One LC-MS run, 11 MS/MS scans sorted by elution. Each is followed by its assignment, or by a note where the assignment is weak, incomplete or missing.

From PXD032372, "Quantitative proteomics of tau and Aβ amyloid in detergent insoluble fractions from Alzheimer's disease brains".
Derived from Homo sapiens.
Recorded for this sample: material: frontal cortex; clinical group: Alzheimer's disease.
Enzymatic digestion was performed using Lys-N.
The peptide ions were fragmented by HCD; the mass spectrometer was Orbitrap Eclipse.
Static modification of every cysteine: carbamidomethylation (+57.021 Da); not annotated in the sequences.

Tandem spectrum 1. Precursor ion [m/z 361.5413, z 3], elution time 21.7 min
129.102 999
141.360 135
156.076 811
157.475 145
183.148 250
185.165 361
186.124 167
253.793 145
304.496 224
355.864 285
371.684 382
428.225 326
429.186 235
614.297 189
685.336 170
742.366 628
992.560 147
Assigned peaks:
156.076  y(1)
429.186  y(3)
614.297  y(5)
685.336  y(6)
742.366  y(7)
371.684  y(7)++
428.225  y(8)++
355.864  prec-NH3+++
186.124  int GK
Candidate peptides:
1. KVIGAGKSWH (confidence 0.99)
Modifications: none; Chemical formula: C50H79N15O12; Mass error: -1.1 ppm; Matched intensity: 57%; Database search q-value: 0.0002; Taxon: Homo sapiens

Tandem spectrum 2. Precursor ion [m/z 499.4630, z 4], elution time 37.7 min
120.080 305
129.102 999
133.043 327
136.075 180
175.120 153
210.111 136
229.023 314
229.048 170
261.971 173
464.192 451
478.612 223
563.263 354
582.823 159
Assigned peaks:
175.120  y(1)
464.192  y(3)
563.263  y(4)
120.080  Imm-F
133.043  Imm-C(cam)
Candidate peptides:
1. KCFDKFCANTCVECR (confidence 0.60)

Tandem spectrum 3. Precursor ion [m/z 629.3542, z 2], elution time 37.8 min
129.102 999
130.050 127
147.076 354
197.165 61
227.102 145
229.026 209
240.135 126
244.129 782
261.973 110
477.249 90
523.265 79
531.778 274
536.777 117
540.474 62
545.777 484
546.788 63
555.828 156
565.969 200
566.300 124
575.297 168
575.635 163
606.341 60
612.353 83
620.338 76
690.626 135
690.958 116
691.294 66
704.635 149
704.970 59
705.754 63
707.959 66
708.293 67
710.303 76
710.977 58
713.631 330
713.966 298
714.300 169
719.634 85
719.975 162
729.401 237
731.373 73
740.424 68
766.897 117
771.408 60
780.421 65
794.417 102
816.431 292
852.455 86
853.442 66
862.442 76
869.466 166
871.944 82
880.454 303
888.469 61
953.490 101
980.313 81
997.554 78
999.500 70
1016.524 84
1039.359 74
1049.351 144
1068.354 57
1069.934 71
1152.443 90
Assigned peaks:
888.469  y(7)
1016.524  y(8)
740.424  b(6)
869.466  b(7)
997.554  b(8)
555.828  b(9)++
130.050  y(1)-H2O
999.500  y(8)-NH3
852.455  b(7)-NH3
620.338  prec-H2O++
Candidate peptides:
1. KIQELQEKLE (confidence 0.90)
Modifications: none; Chemical formula: C55H96N14O19; Mass error: -3.0 ppm; Matched intensity: 10%; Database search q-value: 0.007; Taxon: Homo sapiens

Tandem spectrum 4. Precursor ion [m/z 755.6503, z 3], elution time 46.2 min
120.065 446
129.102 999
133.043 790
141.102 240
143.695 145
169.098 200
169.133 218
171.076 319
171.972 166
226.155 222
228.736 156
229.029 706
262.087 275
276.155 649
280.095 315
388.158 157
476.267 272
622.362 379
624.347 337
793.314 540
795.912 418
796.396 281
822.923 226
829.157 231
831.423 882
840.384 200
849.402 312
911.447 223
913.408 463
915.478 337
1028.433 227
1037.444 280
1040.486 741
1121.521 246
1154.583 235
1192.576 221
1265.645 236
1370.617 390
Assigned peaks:
120.065  y(1)
280.095  y(2)
793.314  b(7)
1037.444  b(9)
1370.617  b(12)
913.408  b(17)++
262.087  y(2)-H2O
388.158  b(7)-H2O++
840.384  b(16)-NH3++
133.043  Imm-C(cam)
Candidate peptides:
1. KSCESNSPFPVHPGTAECCT (confidence 0.90)
Modifications: only the fixed ones; Chemical formula: C92H141N27O34S3; Mass error: -0.3 ppm; Matched intensity: 28%; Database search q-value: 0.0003; Taxon: Homo sapiens

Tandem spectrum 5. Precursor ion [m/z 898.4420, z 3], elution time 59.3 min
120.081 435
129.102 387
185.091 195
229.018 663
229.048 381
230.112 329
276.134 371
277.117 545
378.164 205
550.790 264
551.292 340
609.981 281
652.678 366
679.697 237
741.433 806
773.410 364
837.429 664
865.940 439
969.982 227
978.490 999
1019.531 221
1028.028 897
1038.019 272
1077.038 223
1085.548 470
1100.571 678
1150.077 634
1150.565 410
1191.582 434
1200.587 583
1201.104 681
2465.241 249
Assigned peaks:
741.433  b(7)
1100.571  b(10)
550.790  b(10)++
773.410  b(14)++
837.429  b(15)++
865.940  b(16)++
978.490  b(18)++
1028.028  b(19)++
1085.548  b(20)++
1150.077  b(21)++
1200.587  b(22)++
276.134  y(2)-H2O
277.117  y(2)-NH3
378.164  y(3)-NH3
969.982  b(18)-NH3++
1019.531  b(19)-NH3++
1077.038  b(20)-NH3++
1191.582  b(22)-H2O++
230.112  int TQ
120.081  Imm-F
551.292  b(10)++ 13C
Candidate peptides:
1. KSRVVGNPFDSKTEQGPQVDETQF (confidence 0.90)
Modifications: none; Chemical formula: C116H181N33O41; Mass error: -1.9 ppm; Matched intensity: 71%; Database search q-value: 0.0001; Taxon: Homo sapiens

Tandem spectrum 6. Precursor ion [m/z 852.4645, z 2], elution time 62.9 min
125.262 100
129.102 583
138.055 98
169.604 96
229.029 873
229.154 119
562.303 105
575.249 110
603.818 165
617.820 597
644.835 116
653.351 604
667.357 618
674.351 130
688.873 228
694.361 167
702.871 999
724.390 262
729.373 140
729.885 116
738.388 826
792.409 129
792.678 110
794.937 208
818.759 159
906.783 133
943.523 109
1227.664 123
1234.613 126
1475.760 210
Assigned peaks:
229.154  y(2)
1227.664  y(12)
943.523  b(9)
1234.613  b(11)
617.820  b(11)++
667.357  b(12)++
702.871  b(13)++
1475.760  b(14)
738.388  b(14)++
794.937  b(15)++
694.361  b(13)-NH3++
729.373  b(14)-H2O++
729.885  b(14)-NH3++
Candidate peptides:
1. KSNFPARAAYQVAALP (confidence 0.90)
Modifications: none; Chemical formula: C78H122N22O21; Mass error: -0.6 ppm; Matched intensity: 52%; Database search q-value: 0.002; Taxon: Homo sapiens

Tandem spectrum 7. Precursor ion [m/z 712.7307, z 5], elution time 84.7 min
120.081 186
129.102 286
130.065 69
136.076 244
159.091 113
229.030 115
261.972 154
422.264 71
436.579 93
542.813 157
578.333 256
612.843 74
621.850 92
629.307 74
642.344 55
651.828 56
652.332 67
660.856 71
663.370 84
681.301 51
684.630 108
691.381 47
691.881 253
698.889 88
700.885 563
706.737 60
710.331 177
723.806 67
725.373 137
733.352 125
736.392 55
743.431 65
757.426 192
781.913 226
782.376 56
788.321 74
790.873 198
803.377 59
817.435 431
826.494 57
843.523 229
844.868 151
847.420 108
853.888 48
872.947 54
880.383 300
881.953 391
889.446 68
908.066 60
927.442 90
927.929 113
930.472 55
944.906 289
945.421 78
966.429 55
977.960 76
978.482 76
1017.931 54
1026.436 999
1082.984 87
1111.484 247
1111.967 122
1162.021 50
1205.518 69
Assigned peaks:
651.828  y(10)++
733.352  y(11)++
790.873  y(12)++
847.420  y(13)++
927.442  y(14)++
977.960  y(15)++
422.264  b(3)
782.376  b(6)
710.331  b(11)++
803.377  b(12)++
853.888  b(13)++
120.081  Imm-F
136.076  Imm-Y
159.091  Imm-W
652.332  y(10)++ 13C
Candidate peptides:
1. KRHCAEPFTEYWTCIDYTGQQLFRHCR (confidence 0.90)
Modifications: only the fixed ones; Chemical formula: C156H227N47O44S3; Mass error: +1.1 ppm; Matched intensity: 18%; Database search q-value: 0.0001; Taxon: Homo sapiens

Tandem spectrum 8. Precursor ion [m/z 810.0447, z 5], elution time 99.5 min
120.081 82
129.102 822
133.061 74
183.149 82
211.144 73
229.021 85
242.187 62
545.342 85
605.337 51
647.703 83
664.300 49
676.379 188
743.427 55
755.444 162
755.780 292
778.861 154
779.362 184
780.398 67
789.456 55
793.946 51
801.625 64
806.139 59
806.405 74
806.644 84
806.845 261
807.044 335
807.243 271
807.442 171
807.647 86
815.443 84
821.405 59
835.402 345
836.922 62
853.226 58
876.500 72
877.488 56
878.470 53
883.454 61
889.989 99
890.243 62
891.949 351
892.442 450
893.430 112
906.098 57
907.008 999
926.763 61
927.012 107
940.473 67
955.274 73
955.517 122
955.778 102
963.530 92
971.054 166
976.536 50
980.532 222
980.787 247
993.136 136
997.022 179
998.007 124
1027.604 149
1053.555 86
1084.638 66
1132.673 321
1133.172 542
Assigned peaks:
545.342  y(5)
676.379  y(6)
789.456  y(7)
876.500  y(8)
963.530  y(9)
907.008  y(17)++
971.054  y(18)++
647.703  y(18)+++
1027.604  y(19)++
1132.673  y(21)++
755.444  y(21)+++
778.861  b(13)++
835.402  b(14)++
891.949  b(15)++
940.473  b(16)++
997.022  b(17)++
1053.555  b(18)++
779.362  b(7)-NH3
806.644  prec-NH3^5
120.081  Imm-F
755.780  y(21)+++ 13C
806.845  prec-NH3^5 13C
807.044  prec-NH3^5 13C2
807.243  prec-NH3^5 13C3
892.442  b(15)++ 13C
1133.172  y(21)++ 13C
Candidate peptides:
1. KTNFFGTRDVCTELLPLIKPQGRVVNVSSIMSVRAL (confidence 0.90)
Modifications: only the fixed ones; Chemical formula: C179H301N51O51S2; Mass error: -2.4 ppm; Matched intensity: 60%; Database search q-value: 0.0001; Taxon: Homo sapiens

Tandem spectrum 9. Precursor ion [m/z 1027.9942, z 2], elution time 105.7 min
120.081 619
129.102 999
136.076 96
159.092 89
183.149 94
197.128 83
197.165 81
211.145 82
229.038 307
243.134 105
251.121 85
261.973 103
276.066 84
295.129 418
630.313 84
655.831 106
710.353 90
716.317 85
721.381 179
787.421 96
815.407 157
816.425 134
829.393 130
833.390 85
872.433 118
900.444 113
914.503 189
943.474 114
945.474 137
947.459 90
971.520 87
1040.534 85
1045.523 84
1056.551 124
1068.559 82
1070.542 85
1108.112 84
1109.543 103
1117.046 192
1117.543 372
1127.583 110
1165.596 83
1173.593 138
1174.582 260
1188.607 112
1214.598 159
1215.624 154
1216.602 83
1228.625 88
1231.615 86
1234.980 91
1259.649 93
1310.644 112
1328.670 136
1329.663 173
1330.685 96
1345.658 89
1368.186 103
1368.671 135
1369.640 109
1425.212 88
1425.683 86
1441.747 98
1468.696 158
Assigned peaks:
295.129  y(2)
872.433  b(8)
943.474  b(9)
1056.551  b(10)
1127.583  b(11)
1328.670  b(13)
1441.747  b(14)
721.381  b(14)++
815.407  b(16)++
211.145  b(2)-NH3
1310.644  b(13)-H2O
655.831  b(13)-H2O++
945.474  b(18)-H2O++
120.081  Imm-F
1329.663  b(13) 13C
Candidate peptides:
1. KVPSTETEALASNLMGMFE (confidence 0.90)
Modifications: none; Chemical formula: C88H143N21O31S2; Mass error: +1.9 ppm; Matched intensity: 29%; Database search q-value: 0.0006; Taxon: Homo sapiens

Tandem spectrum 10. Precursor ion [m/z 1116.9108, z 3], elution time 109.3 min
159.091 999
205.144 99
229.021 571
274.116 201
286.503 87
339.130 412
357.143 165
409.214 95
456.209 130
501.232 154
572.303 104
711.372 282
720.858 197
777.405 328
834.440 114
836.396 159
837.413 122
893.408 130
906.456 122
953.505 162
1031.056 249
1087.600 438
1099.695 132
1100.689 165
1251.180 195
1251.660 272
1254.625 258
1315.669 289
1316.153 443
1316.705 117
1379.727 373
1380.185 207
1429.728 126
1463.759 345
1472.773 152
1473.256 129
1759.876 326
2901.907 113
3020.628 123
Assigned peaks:
501.232  b(5)
711.372  b(7)
1254.625  b(12)
720.858  b(13)++
777.405  b(14)++
1031.056  b(19)++
1087.600  b(20)++
1251.180  b(23)++
1315.669  b(24)++
1379.727  b(25)++
1472.773  b(27)++
953.505  b(18)-H2O++
1463.759  b(27)-H2O++
159.091  Imm-W
Candidate peptides:
1. KGGEEPLPEGLFWLLVTGHIPTEEQVSWLS (confidence 0.90)
Modifications: none; Chemical formula: C156H234N36O46; Mass error: +0.8 ppm; Matched intensity: 49%; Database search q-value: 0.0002; Taxon: Homo sapiens

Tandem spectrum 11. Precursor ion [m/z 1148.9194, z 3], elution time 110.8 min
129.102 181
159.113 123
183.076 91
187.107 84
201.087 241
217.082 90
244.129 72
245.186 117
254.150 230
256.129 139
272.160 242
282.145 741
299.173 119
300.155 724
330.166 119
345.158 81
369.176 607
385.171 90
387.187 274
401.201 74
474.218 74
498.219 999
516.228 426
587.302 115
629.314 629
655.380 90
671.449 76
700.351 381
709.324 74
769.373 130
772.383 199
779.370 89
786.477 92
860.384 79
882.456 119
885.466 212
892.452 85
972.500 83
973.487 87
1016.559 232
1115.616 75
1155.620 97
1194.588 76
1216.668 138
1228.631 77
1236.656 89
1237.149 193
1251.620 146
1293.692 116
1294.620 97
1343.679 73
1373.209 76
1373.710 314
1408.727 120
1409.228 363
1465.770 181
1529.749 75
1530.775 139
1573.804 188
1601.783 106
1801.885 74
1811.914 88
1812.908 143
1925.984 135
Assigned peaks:
245.186  y(2)
671.449  y(6)
786.477  y(7)
1016.559  y(9)
1115.616  y(10)
1216.668  y(11)
1811.914  y(16)
1236.656  y(22)++
1373.209  y(24)++
1408.727  y(25)++
201.087  b(2)
300.155  b(3)
387.187  b(4)
516.228  b(5)
629.314  b(6)
700.351  b(7)
860.384  b(8)
1294.620  b(12)
183.076  b(2)-H2O
282.145  b(3)-H2O
369.176  b(4)-H2O
498.219  b(5)-H2O
272.160  a(3)
159.113  int SV-CO
187.107  int SV
217.082  int SE
244.129  int DK
299.173  int INA
330.166  int SEL
345.158  int LAC
401.201  int SELA
474.218  int TEDK
1237.149  y(22)++ 13C
1409.228  y(25)++ 13C
1812.908  y(16) 13C
Candidate peptides:
1. (ac)-ASVSELACIYSALILHDDEVTVTEDKINALI (confidence 0.99)
Modifications: acetylation on the N-terminus; Chemical formula: C151H246N36O53S; Mass error: -0.5 ppm; Matched intensity: 69%; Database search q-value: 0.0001; Taxon: Homo sapiens